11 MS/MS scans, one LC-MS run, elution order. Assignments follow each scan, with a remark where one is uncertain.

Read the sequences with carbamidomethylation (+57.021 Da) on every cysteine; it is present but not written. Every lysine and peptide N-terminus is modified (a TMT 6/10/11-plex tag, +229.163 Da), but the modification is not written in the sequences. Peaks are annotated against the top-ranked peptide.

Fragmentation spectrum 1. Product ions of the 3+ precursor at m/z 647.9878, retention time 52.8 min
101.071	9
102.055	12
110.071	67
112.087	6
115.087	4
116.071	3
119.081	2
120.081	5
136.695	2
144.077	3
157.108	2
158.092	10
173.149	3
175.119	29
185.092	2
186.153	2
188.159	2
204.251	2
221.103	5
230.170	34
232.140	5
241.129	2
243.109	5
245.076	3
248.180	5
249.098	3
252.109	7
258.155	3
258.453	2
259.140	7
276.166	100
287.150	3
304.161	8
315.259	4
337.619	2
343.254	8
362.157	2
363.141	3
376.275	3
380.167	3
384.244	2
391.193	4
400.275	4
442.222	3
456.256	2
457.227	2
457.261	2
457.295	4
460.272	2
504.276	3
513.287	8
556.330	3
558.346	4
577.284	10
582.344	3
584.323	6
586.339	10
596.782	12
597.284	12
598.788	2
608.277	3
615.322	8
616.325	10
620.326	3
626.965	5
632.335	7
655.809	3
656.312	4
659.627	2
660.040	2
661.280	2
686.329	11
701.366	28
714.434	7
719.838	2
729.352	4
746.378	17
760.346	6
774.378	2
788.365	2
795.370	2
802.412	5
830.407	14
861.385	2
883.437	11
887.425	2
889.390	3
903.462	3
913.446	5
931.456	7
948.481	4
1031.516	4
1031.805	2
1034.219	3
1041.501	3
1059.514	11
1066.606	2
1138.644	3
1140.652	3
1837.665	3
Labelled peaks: Imm-Q 101.071 | Imm-E 102.055 | Imm-H 110.071 | Imm-R-NH3 112.087 | y(1)-H2O 157.108 | y(1)-NH3 158.092 | y(1) 175.119 | tag ion 230.170 | int(NQ) 243.109 | int(ED) 245.076 | int(HN) 252.109 | y(2)-H2O 258.155 | y(2)-NH3 259.140 | y(2) 276.166 | a(1) 315.259 | b(1) 343.254 | int(QHN) 380.167 | y(3) 391.193 | b(2) 400.275 | y(7)++ 442.222 | b(3) 457.295 | y(4) 504.276 | a(4) 558.346 | b(4) 586.339 | b(9)++ 598.788 | y(5) 632.335 | b(10)++ 655.809 | b(5) 701.366 | b(11)++ 719.838 | y(6)-NH3 729.352 | y(6) 746.378 | a(6) 802.412 | b(6) 830.407 | y(7) 883.437 | a(7) 903.462 | b(7)-H2O 913.446 | b(7) 931.456 | a(8) 1031.516 | b(8)-H2O 1041.501 | b(8) 1059.514
Top candidate: LGGEDETQHNQLDTR - 99%
Share of listed intensity explained: 67%
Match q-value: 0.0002

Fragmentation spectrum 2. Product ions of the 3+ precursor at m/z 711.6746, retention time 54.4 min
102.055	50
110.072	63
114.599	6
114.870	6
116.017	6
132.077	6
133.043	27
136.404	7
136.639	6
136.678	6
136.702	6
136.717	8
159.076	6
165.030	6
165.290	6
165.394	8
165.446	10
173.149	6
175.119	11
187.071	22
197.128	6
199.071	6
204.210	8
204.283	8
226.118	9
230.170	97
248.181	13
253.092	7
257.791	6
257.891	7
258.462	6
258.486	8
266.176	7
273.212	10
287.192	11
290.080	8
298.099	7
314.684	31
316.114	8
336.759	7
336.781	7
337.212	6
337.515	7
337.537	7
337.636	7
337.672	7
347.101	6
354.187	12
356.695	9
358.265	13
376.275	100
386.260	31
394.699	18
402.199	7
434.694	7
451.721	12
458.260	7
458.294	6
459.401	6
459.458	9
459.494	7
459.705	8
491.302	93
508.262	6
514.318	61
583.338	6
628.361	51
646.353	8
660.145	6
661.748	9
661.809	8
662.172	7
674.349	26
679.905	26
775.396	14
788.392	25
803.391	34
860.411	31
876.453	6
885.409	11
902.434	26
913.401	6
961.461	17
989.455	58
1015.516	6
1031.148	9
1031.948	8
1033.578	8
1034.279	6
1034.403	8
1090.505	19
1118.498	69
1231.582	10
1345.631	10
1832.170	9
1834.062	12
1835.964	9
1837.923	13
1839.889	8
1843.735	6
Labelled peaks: Imm-E 102.055 | Imm-H 110.072 | Imm-C(cam) 133.043 | int(EG-CO) 159.076 | int(EG) 187.071 | tag ion 230.170 | int(HD) 253.092 | b(1) 287.192 | int(CE) 290.080 | int(CH) 298.099 | y(3)++ 314.684 | int(EGE) 316.114 | int(CEG) 347.101 | a(2) 358.265 | y(1) 376.275 | b(2) 386.260 | y(4)++ 394.699 | y(5)++ 451.721 | y(2) 491.302 | y(6)++ 508.262 | b(3) 514.318 | y(3) 628.361 | a(4) 646.353 | b(4) 674.349 | a(5) 775.396 | y(4) 788.392 | b(5) 803.391 | b(6) 860.411 | y(5)-NH3 885.409 | y(5) 902.434 | a(7) 961.461 | b(7) 989.455 | y(6) 1015.516 | a(8) 1090.505 | b(8) 1118.498 | b(9) 1231.582 | b(10) 1345.631
Top candidate: GVQCEGEEINCHDK - 99%
Share of listed intensity explained: 69%
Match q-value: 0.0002

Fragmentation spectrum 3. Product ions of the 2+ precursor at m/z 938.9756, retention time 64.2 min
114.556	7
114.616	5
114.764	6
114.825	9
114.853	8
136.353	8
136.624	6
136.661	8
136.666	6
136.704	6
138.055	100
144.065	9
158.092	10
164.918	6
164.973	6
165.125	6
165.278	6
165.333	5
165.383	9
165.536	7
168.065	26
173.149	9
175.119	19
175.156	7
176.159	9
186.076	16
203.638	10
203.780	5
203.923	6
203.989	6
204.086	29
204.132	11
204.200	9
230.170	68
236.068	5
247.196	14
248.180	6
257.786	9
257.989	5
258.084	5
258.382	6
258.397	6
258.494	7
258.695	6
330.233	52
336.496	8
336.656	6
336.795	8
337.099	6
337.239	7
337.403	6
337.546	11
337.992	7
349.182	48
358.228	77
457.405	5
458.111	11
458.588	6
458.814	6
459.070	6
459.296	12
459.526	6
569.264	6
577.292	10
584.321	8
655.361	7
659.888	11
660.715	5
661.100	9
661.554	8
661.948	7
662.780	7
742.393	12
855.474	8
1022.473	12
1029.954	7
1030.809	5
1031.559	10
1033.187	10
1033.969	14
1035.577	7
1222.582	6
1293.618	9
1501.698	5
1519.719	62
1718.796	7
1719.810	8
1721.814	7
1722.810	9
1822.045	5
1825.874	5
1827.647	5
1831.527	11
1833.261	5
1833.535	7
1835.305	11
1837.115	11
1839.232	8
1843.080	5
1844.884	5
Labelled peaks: y(1)-NH3 158.092 | y(1) 175.119 | tag ion 230.170 | a(1) 330.233 | y(3) 349.182 | b(1) 358.228 | y(5) 577.292 | b(3) 584.321 | b(4) 655.361 | b(5) 742.393 | b(6) 855.474 | y(9) 1022.473 | y(11) 1222.582 | y(12) 1293.618 | y(14)-H2O 1501.698 | y(14) 1519.719
Top candidate: QPEASISQTEIDSSR - 99%
Share of listed intensity explained: 35%
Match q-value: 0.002

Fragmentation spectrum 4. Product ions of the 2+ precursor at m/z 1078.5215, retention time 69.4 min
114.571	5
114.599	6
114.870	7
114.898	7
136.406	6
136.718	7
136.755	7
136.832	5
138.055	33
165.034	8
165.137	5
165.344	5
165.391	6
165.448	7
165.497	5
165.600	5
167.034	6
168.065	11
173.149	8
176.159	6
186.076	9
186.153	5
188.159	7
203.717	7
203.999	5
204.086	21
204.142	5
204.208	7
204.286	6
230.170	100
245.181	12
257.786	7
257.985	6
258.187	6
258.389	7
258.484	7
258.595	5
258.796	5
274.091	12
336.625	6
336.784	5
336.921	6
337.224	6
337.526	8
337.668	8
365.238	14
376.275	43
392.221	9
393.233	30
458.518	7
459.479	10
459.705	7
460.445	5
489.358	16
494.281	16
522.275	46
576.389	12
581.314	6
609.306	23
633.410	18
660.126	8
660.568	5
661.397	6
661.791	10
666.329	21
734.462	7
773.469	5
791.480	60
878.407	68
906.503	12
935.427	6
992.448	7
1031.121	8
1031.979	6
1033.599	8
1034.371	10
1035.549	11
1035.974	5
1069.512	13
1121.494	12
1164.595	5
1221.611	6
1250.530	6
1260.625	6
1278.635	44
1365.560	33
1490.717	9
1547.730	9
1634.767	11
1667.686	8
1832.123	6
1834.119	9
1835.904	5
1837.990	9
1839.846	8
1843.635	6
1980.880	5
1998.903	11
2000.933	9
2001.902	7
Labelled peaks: tag ion 230.170 | a(1) 365.238 | y(1) 376.275 | b(1) 393.233 | y(2) 489.358 | a(2) 494.281 | b(2) 522.275 | y(3) 576.389 | a(3) 581.314 | b(3) 609.306 | y(4) 633.410 | b(4) 666.329 | y(5) 734.462 | y(6)-H2O 773.469 | y(6) 791.480 | b(6) 878.407 | y(7) 906.503 | b(7) 935.427 | b(8) 992.448 | y(8) 1035.549 | precursor-H2O++ 1069.512 | b(9) 1121.494 | y(9) 1164.595 | y(10) 1221.611 | b(10) 1250.530 | y(11)-H2O 1260.625 | y(11) 1278.635 | b(11) 1365.560 | y(13) 1490.717 | y(14) 1547.730 | y(15) 1634.767 | b(15) 1667.686
Top candidate: YESGPDGGEEDGTGSLK - 99%
Share of listed intensity explained: 57%
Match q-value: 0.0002

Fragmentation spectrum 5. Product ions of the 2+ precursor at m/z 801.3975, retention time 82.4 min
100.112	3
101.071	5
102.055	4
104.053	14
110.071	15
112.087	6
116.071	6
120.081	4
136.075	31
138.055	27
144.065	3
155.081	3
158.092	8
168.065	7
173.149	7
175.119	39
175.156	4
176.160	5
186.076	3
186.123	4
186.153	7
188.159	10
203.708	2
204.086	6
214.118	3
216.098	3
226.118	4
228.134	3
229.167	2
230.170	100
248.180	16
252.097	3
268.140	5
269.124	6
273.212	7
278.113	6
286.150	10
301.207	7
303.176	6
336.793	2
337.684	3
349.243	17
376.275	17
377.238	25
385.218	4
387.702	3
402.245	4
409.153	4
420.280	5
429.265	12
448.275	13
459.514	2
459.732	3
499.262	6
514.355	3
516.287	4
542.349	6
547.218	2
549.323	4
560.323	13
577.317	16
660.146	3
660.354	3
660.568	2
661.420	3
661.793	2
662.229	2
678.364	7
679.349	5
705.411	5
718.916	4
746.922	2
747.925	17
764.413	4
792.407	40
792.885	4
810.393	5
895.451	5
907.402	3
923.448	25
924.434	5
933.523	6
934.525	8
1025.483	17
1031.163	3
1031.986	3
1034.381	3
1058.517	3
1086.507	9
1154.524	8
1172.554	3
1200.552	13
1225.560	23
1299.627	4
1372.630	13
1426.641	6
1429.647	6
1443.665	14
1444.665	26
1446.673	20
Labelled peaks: Imm-Q 101.071 | Imm-E 102.055 | Imm-M 104.053 | Imm-R-NH3 112.087 | Imm-F 120.081 | Imm-Y 136.075 | y(1)-NH3 158.092 | y(1) 175.119 | int(NV-CO) 186.123 | int(NV) 214.118 | int(TN) 216.098 | int(VQ) 228.134 | tag ion 230.170 | int(YN) 278.113 | y(2)-NH3 286.150 | y(2) 303.176 | a(1) 349.243 | b(1) 377.238 | y(3)-NH3 385.218 | y(3) 402.245 | int(NMY) 409.153 | a(2) 420.280 | b(2) 448.275 | y(4)-NH3 499.262 | y(4) 516.287 | a(3) 549.323 | b(3) 577.317 | b(4)-H2O 660.354 | b(4) 678.364 | y(5) 679.349 | a(5) 764.413 | b(5) 792.407 | precursor-NH3++ 792.885 | y(6) 810.393 | a(6) 895.451 | y(7)-NH3 907.402 | b(6) 923.448 | y(7) 924.434 | y(8) 1025.483 | a(7) 1058.517 | b(7) 1086.507 | y(9) 1154.524 | a(8) 1172.554 | b(8) 1200.552 | y(10) 1225.560 | b(9) 1299.627
Top candidate: FAETNMYNVQR - 99%
Share of listed intensity explained: 59%
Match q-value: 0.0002

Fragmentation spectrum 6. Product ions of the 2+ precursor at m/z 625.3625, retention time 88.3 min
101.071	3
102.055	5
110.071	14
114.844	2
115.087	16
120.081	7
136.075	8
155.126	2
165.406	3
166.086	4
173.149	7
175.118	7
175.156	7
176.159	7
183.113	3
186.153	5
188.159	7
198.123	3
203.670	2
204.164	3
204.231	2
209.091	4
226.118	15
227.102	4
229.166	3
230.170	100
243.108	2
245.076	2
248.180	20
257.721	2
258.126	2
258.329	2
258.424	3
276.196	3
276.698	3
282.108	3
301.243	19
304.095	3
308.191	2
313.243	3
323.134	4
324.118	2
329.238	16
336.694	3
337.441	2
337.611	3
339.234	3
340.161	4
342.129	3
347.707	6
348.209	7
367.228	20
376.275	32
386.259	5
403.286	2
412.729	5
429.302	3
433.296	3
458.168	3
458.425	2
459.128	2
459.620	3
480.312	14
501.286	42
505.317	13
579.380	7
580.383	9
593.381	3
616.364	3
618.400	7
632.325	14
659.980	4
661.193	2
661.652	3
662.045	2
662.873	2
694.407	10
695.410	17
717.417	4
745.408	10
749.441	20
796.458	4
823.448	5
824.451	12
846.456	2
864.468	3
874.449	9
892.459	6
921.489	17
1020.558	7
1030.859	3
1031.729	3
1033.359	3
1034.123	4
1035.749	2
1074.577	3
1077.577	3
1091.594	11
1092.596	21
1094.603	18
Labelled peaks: Imm-E 102.055 | tag ion 230.170 | a(1) 301.243 | int(GDM) 304.095 | b(1) 329.238 | y(1) 376.275 | b(2) 386.259 | b(3) 501.286 | y(2) 505.317 | y(3) 618.400 | b(4) 632.325 | a(5) 717.417 | b(5) 745.408 | y(4) 749.441 | y(5)-H2O 846.456 | y(5) 864.468 | b(6) 874.449 | y(6) 921.489
Top candidate: VGDMLEK - 99%
Share of listed intensity explained: 42%
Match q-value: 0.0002

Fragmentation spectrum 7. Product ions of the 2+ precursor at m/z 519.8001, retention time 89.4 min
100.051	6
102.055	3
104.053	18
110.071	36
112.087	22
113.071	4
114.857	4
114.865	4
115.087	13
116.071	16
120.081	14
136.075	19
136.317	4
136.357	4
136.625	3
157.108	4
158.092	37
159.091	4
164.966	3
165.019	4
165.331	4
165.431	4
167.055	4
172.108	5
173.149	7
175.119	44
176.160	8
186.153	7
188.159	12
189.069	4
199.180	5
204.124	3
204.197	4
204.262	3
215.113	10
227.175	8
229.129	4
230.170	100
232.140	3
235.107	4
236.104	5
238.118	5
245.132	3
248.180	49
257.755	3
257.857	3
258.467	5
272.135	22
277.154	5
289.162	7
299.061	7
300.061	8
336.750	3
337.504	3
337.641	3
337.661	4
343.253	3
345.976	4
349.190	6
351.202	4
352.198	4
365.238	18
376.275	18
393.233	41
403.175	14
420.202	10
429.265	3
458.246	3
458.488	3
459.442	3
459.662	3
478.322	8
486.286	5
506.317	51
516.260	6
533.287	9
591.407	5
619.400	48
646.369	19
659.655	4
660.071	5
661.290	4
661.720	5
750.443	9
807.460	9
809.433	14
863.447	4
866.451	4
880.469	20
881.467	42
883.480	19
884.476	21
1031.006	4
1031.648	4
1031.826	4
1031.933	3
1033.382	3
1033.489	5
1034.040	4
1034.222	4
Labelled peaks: Imm-M 104.053 | Imm-R-NH3 112.087 | Imm-Y 136.075 | y(1)-H2O 157.108 | y(1)-NH3 158.092 | y(1) 175.119 | y(2)-NH3 215.113 | tag ion 230.170 | y(2) 232.140 | y(3)-NH3 272.135 | y(3) 289.162 | a(1) 365.238 | b(1) 393.233 | y(4)-NH3 403.175 | y(4) 420.202 | a(2) 478.322 | b(2) 506.317 | y(5)-NH3 516.260 | y(5) 533.287 | a(3) 591.407 | b(3) 619.400 | y(6) 646.369 | b(4) 750.443 | b(5) 807.460
Top candidate: YLLMGGR - 99%
Share of listed intensity explained: 49%
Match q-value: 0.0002

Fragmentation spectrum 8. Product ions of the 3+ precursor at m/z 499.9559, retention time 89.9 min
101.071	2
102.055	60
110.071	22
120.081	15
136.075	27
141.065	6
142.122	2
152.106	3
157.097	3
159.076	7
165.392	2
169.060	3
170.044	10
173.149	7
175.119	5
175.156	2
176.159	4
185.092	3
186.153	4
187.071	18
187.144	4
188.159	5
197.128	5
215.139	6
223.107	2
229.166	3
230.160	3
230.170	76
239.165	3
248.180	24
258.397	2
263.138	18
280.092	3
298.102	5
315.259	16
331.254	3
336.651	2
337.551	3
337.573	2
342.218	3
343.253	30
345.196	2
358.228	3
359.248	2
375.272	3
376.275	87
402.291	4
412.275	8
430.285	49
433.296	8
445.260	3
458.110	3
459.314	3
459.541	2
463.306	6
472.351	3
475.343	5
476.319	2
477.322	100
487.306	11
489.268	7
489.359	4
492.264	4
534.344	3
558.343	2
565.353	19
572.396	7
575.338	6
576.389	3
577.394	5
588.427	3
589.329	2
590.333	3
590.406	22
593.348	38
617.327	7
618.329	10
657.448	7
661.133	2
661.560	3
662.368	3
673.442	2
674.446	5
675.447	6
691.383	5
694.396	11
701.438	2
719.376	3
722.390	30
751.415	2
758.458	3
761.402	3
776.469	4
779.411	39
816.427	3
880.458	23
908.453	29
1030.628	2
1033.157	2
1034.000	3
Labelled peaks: Imm-E 102.055 | Imm-Y 136.075 | int(EG-CO) 159.076 | int(EG-H2O) 169.060 | int(EG) 187.071 | int(LT-CO) 187.144 | int(LT-H2O) 197.128 | int(LT) 215.139 | y(2)-H2O++ 230.160 | tag ion 230.170 | y(2)++ 239.165 | a(1) 315.259 | b(1) 343.253 | y(1)-NH3 359.248 | y(1) 376.275 | a(2) 402.291 | b(2)-H2O 412.275 | b(2) 430.285 | y(2)-H2O 459.314 | y(2) 477.322 | a(3) 565.353 | y(3)-H2O 572.396 | b(3)-H2O 575.338 | y(3) 590.406 | b(3) 593.348 | a(4) 694.396 | y(4)-H2O 701.438 | b(4) 722.390 | a(5) 751.415 | y(5)-H2O 758.458 | b(5)-H2O 761.402 | y(5) 776.469 | b(5) 779.411 | a(6) 880.458 | b(6) 908.453
Top candidate: LSYEGELTK - 99%
Share of listed intensity explained: 70%
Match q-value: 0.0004

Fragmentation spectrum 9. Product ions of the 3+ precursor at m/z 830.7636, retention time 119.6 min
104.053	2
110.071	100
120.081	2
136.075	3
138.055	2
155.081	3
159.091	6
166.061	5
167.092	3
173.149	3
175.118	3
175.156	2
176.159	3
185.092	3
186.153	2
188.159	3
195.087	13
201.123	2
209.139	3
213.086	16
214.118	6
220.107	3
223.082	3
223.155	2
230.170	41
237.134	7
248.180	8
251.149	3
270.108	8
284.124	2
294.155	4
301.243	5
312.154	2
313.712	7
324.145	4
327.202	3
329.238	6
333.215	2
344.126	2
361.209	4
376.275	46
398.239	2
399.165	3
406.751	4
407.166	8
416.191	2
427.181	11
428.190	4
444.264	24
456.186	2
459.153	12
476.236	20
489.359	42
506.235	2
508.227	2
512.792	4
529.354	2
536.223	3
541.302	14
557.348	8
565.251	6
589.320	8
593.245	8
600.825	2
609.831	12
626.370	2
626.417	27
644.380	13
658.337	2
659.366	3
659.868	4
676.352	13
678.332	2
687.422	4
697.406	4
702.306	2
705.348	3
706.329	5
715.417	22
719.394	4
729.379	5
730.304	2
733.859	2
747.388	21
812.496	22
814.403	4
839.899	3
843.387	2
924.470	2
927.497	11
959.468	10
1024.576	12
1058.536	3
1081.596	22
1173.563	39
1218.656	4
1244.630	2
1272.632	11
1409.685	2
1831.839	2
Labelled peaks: Imm-M 104.053 | Imm-H 110.071 | int(GP) 155.081 | Imm-W 159.091 | int(HG-CO) 167.092 | int(PD-CO) 185.092 | int(HG) 195.087 | int(IS) 201.123 | int(VH-CO) 209.139 | int(PD) 213.086 | int(HL-CO) 223.155 | tag ion 230.170 | int(VH) 237.134 | int(HL) 251.149 | int(GPD) 270.108 | int(APD) 284.124 | int(VHG) 294.155 | int(PDV) 312.154 | y(3)++ 313.712 | int(WH) 324.145 | a(1) 333.215 | b(1) 361.209 | y(1) 376.275 | y(4)-NH3++ 398.239 | int(PDW) 399.165 | y(4)++ 406.751 | int(HGPD) 407.166 | int(PDVD) 427.181 | int(GPDW) 456.186 | b(2) 476.236 | y(2) 489.359 | y(6)++ 512.792 | int(PDWH) 536.223 | y(7)++ 541.302 | b(3) 589.320 | y(8)-H2O++ 600.825 | y(8)++ 609.831 | y(3) 626.417 | b(4)-H2O 658.337 | y(9)++ 659.366 | y(9)++ M+1 659.868 | b(4) 676.352 | b(11)++ 705.348 | a(5) 719.394 | b(5)-H2O 729.379 | b(12)++ 733.859 | b(5) 747.388 | y(4) 812.496 | b(14)++ 839.899 | b(7) 959.468 | y(6) 1024.576 | b(8) 1058.536 | y(7) 1081.596 | b(9) 1173.563 | y(8) 1218.656 | a(10) 1244.630 | b(10) 1272.632 | b(11) 1409.685
Top candidate: MDISAPDVDVHGPDWHLK - 50%; or VDISAPDMDVHGPDWHLK - 40%
More than one peptide fits the precursor and some of the fragments.

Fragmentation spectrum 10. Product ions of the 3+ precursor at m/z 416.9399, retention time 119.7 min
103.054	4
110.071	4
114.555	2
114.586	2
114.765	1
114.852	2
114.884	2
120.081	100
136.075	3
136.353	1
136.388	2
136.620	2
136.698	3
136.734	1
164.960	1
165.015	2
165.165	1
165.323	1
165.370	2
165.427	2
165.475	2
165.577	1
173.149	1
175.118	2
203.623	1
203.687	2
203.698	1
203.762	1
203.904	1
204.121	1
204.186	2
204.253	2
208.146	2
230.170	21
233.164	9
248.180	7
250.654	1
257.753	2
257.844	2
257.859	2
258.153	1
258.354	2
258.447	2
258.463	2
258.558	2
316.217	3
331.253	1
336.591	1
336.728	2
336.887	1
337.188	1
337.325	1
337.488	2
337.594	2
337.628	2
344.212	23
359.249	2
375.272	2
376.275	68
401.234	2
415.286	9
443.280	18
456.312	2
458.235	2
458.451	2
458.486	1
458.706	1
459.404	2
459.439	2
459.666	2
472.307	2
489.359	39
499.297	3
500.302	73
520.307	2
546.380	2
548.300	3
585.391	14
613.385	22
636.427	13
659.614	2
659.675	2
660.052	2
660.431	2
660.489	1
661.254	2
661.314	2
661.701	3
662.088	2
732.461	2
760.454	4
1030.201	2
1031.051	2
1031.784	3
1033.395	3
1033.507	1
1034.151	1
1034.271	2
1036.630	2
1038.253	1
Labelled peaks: Imm-F 120.081 | tag ion 230.170 | a(1) 316.217 | b(1) 344.212 | y(1)-NH3 359.249 | y(1) 376.275 | a(2) 415.286 | b(2) 443.280 | a(3) 472.307 | y(2) 489.359 | b(3) 500.302 | a(4) 585.391 | b(4) 613.385 | y(3) 636.427 | a(5) 732.461 | b(5) 760.454
Top candidate: NVGIFLK - 99%
Share of listed intensity explained: 71%
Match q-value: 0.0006

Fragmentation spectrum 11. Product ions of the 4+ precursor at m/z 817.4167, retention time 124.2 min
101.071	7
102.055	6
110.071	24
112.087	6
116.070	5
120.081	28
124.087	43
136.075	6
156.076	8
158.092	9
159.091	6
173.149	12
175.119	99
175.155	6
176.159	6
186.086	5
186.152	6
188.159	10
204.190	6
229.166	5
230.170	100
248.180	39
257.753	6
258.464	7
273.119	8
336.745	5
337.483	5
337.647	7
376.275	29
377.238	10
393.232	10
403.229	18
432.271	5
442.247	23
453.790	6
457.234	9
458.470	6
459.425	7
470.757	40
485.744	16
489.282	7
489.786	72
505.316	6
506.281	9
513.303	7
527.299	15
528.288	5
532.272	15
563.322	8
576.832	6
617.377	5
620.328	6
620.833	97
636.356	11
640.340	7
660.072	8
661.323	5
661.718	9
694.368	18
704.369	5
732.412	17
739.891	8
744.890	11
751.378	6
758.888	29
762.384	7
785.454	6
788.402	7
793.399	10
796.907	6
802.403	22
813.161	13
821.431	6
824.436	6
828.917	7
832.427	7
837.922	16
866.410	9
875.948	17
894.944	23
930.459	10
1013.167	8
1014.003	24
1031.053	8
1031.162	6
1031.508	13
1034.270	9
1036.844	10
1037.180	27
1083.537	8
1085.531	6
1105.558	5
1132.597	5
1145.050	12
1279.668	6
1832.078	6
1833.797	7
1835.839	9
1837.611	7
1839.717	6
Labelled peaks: Imm-Q 101.071 | Imm-E 102.055 | Imm-R-NH3 112.087 | Imm-F 120.081 | y(1)-NH3 158.092 | y(1) 175.119 | int(AN) 186.086 | tag ion 230.170 | y(2)-NH3 273.119 | b(1) 377.238 | y(3) 403.229 | b(3)++ 432.271 | b(4)++ 489.786 | b(2) 506.281 | y(4) 532.272 | b(5)++ 563.322 | b(6)++ 620.833 | y(8)++ 640.340 | b(7)++ 694.368 | y(9)++ 704.369 | y(10)++ 739.891 | b(8)++ 758.888 | y(11)-NH3++ 788.402 | b(9)-H2O++ 793.399 | y(11)++ 796.907 | b(9)++ 802.403 | precursor-NH3++++ 813.161 | b(10)-H2O++ 828.917 | y(12)++ 832.427 | b(10)++ 837.922 | y(13)++ 875.948 | b(11)++ 894.944 | b(12)++ 930.459 | y(15)++ 1014.003 | y(17)++ 1145.050
Top candidate: FEKDFDFESANAQFNKEEIDR - 99%
Share of listed intensity explained: 53%
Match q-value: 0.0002

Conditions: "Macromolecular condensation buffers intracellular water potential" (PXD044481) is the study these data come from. Organism of origin: Mus musculus. Conditions of this sample: material: primary lung fibroblasts; tmt channels: control, hypoosmotic, hyperosmotic, low temperature, high temperature (duplicates) mixed in one run. Proteins were subjected to digestion with trypsin. Mass spectrometer: Q Exactive. Fragmentation method: HCD.